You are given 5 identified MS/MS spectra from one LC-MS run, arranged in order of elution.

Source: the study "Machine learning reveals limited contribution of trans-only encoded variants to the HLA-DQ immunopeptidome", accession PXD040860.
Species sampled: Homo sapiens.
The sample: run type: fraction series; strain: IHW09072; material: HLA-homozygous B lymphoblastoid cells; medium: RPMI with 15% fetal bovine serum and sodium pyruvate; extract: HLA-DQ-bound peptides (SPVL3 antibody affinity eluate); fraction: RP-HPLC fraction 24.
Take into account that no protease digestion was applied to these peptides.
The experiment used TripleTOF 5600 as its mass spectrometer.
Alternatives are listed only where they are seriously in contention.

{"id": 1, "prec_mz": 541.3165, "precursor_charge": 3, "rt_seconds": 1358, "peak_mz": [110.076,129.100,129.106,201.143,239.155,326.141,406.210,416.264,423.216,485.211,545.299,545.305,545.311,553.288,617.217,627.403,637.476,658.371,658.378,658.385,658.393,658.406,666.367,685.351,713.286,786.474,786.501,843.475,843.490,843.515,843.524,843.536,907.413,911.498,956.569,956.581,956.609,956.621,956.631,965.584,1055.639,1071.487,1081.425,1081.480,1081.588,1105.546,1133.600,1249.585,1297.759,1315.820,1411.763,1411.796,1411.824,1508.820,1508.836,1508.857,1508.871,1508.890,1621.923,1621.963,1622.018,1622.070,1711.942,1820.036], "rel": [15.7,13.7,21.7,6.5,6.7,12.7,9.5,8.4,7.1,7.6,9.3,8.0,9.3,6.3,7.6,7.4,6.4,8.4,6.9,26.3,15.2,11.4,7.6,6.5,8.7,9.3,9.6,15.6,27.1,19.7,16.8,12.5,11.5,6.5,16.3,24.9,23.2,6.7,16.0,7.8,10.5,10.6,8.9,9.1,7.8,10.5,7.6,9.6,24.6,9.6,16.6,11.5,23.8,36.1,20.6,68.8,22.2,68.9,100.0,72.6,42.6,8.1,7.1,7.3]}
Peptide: IPNNQVLGKIERAIG, probability 99%
Calculated monoisotopic mass: 1620.9311 Da
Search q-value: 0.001
From protein: Endothelial differentiation-related factor 1 (EDF1, O60869)
Interpreted peaks: int. PNN 326.14; y4 416.26; y5 545.31; y6 658.39; b6 666.37; y7 786.47; y8 843.52; y9 956.58; y10 1055.64; y12 1297.76; y13 1411.80; y14 1508.86; p 1621.92

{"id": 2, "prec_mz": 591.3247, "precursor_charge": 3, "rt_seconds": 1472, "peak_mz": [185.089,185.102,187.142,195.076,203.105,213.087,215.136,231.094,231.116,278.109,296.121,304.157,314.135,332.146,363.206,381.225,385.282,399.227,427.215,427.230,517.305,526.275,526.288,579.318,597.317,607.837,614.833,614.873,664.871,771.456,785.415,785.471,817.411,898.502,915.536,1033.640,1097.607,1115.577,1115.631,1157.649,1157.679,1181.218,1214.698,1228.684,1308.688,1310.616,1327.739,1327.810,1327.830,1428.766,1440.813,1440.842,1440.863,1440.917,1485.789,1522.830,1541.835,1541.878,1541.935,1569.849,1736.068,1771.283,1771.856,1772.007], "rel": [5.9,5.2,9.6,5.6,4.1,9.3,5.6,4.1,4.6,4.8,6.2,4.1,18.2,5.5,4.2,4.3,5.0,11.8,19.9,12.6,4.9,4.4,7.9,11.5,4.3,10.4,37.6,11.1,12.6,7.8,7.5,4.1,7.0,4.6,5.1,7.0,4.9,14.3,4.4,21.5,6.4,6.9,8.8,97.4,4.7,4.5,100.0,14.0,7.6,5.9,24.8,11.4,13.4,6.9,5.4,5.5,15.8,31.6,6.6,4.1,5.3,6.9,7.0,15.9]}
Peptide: ETTLVANQLREAASRL, probability 90%
Calculated monoisotopic mass: 1770.9588 Da
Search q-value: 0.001
From protein: Lysosomal alpha-mannosidase (MAN2B1, O00754)
Interpreted peaks: int. TL-CO 187.14; a2 203.11; b2-H2O 213.09; int. TL 215.14; b2 231.09; a3 304.16; b3-H2O 314.14; b3 332.15; b4-H2O 427.22; int. ANQL 427.23; y5 517.31; b5-H2O 526.29; y10(2+) 579.32; b6-H2O 597.32; y11(2+) 614.83; y14(2+) 771.46; y7-NH3 785.42; y8-NH3 898.50; y8 915.54; y10 1157.65; y11 1228.68; b12-H2O 1308.69; y12 1327.74; y13 1440.84; y14 1541.88

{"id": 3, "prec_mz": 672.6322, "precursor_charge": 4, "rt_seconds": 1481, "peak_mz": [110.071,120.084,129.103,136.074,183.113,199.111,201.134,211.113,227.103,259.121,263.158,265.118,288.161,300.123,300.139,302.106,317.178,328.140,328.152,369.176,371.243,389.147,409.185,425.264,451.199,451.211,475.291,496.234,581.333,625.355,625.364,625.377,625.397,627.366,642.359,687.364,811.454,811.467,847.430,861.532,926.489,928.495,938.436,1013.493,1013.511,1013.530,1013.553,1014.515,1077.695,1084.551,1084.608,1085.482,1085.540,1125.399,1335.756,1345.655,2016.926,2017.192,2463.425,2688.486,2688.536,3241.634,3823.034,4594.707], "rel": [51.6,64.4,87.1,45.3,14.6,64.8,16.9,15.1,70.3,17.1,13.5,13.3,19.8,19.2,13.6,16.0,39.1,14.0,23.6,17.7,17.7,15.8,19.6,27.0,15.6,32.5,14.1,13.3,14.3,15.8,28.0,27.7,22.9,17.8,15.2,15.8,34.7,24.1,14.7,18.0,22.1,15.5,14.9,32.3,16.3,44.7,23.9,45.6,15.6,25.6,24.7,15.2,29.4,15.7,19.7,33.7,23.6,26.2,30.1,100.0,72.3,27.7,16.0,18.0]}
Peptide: PETSVLVLRKPGINVASDWSIHLR, probability 90%
Calculated monoisotopic mass: 2686.4919 Da
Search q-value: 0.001
From protein: Neutral alpha-glucosidase AB (GANAB, Q14697)
Interpreted peaks: Imm-H 110.07; a2 199.11; b2 227.10; b3 328.15; int. SDW 389.15; y3 425.26; b5-H2O 496.23; y5 625.38; y6 811.45; y7 926.49; y8 1013.51; y9 1084.55; y9 13C 1085.54

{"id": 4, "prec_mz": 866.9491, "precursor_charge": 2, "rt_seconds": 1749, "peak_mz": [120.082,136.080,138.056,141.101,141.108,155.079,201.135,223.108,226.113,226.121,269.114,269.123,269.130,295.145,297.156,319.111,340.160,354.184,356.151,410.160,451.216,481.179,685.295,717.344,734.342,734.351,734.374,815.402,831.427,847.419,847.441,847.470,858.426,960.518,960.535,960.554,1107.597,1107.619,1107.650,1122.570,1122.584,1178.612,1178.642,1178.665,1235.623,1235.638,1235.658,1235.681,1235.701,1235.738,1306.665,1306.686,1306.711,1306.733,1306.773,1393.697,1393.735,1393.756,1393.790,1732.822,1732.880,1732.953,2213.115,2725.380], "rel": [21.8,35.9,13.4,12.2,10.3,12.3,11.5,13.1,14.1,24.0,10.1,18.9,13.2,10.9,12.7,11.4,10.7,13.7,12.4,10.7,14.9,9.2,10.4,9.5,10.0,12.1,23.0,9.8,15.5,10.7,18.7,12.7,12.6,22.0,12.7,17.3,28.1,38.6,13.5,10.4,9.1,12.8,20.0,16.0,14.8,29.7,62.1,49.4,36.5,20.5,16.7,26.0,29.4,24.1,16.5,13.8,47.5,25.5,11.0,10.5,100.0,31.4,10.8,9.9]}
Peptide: APGNSAGAFLIRESETL, probability 99%
Calculated monoisotopic mass: 1731.8792 Da
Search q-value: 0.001
From protein: Tyrosine-protein kinase Lyn (LYN, P07948)
Interpreted peaks: Imm-F 120.08; a2 141.10; b3 226.12; int. PGN 269.12; b4 340.16; int. PGNS 356.15; b5-NH3 410.16; y6-NH3 717.34; y6 734.37; y16(2+) 831.43; y7 847.44; p-NH3(2+) 858.43; y8 960.54; y9 1107.60; y10 1178.64; y11 1235.66; y12 1306.71; y13 1393.74; p 1732.88

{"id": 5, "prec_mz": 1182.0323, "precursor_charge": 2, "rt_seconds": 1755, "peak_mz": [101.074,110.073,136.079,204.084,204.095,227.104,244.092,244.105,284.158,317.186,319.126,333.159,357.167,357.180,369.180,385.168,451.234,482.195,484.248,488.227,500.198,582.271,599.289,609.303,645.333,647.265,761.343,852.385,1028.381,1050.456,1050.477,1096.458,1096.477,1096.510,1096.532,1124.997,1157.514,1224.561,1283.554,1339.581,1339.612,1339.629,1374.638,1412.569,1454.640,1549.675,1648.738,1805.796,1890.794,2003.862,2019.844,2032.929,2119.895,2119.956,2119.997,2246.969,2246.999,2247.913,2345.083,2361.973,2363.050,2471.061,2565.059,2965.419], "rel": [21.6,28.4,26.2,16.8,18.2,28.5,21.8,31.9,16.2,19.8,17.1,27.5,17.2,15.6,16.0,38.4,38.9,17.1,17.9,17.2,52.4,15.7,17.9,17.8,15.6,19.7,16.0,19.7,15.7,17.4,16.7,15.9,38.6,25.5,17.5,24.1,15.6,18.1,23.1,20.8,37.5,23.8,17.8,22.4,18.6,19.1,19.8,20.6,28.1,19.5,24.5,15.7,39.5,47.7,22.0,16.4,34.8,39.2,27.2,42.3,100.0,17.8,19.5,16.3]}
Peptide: VPSAEDFYDCRVEHWGLDQP, probability 99%
Calculated monoisotopic mass: 2362.0324 Da
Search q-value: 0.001
From protein: HLA class II histocompatibility antigen, DP alpha 1 chain (HLA-DPA1, P20036)
Interpreted peaks: Imm-Q 101.07; Imm-H 110.07; y2-NH3 227.10; b3 284.16; b5 484.25; b6 599.29; y7 852.39; b11 1283.55; y11 1339.63; y12 1454.64; b14 1648.74; b18 2119.90; y19-NH3 2246.97; b19 2247.91; p 2363.05